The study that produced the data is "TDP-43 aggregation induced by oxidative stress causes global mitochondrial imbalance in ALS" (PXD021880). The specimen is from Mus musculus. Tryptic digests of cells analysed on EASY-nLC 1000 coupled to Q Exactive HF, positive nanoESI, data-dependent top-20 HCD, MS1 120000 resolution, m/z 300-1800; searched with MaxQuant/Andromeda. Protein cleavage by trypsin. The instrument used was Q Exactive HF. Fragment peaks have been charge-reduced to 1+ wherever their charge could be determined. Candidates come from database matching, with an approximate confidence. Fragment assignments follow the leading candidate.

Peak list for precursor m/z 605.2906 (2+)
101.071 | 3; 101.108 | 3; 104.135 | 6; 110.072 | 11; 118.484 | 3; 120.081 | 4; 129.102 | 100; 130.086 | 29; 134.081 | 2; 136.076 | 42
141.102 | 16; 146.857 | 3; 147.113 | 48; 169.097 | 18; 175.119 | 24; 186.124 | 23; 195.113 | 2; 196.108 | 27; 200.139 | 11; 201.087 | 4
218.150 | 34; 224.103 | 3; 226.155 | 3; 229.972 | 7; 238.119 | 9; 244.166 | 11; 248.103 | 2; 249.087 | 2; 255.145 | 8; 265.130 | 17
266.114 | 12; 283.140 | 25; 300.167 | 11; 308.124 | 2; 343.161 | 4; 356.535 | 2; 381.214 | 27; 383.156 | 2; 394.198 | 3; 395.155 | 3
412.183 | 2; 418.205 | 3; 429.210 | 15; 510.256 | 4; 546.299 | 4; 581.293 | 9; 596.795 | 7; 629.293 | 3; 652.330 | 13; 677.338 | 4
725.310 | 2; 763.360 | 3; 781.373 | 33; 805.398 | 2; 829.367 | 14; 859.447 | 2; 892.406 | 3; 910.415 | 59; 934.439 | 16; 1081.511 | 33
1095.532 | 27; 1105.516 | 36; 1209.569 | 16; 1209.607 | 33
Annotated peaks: 101.108 immonium K, 129.102 y1-H2O, 130.086 y1-NH3, 136.076 immonium Y, 147.113 y1, 200.139 y2-H2O, 201.087 int(EA), 218.150 y2, 283.140 b2-NH3, 300.167 b2, 381.214 y3, 412.183 b3-NH3, 429.210 b3, 510.256 y4, 581.293 y5, 629.293 b5, 652.330 y6, 763.360 y7-H2O, 781.373 y7, 829.367 b7, 892.406 y8-H2O, 910.415 y8, 1095.532 y9, 1209.569 parent
Peptide call: NK(cam)EEAAEYAK - 0.90
Modifications: carbamidomethylation on K2; Calculated monoisotopic mass: 1208.5673 Da; Explained intensity: 59%; Bonds covered: 9 of 9; Protein: Small ribosomal subunit protein eS6 (Rps6, P62754); Organism: Mus musculus